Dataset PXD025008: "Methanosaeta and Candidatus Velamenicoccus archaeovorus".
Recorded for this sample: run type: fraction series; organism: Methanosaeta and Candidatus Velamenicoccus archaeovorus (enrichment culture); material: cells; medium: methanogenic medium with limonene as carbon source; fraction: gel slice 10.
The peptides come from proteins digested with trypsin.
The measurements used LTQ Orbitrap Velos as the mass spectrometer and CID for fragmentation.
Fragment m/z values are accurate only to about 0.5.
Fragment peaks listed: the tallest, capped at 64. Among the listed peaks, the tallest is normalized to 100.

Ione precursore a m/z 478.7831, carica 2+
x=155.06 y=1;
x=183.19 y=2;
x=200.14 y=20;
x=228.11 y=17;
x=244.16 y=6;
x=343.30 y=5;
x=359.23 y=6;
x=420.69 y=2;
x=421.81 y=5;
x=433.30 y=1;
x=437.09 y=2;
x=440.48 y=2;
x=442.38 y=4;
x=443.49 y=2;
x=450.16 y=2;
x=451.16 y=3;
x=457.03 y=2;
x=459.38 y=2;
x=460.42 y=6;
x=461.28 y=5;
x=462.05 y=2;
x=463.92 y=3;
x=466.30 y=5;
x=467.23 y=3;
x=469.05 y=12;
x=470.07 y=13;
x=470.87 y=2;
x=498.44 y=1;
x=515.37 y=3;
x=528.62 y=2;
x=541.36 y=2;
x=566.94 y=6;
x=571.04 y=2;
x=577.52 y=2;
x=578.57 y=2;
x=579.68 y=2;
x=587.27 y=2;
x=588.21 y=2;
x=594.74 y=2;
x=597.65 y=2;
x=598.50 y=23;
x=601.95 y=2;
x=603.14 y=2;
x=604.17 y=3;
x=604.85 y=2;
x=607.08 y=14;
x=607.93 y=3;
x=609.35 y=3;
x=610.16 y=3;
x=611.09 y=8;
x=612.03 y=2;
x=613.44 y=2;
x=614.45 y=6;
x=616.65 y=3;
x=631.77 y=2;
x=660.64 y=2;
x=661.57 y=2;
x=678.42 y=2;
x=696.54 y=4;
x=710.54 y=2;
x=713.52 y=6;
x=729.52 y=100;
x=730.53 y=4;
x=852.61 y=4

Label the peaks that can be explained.
- a2, 200.14
- b2, 228.11
- y2, 244.16
- y3, 343.30
- b3, 359.23
- y8^2+, 421.81
- y4, 442.38
- y4 isotope, 443.49
- prec-H2O^2+, 470.07
- b5, 515.37
- y5, 541.36
- y6, 598.50
- b6, 614.45
- b7-NH3, 696.54
- b7, 713.52
- y7, 729.52
- y7 isotope, 730.53

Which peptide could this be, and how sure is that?
NIMGVVVPK
Match confidence: almost certain, 99%

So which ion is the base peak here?
The peak at m/z 729.52 is the ion y7, which here means the last 7 residues (MGVVVPK), charge 1+.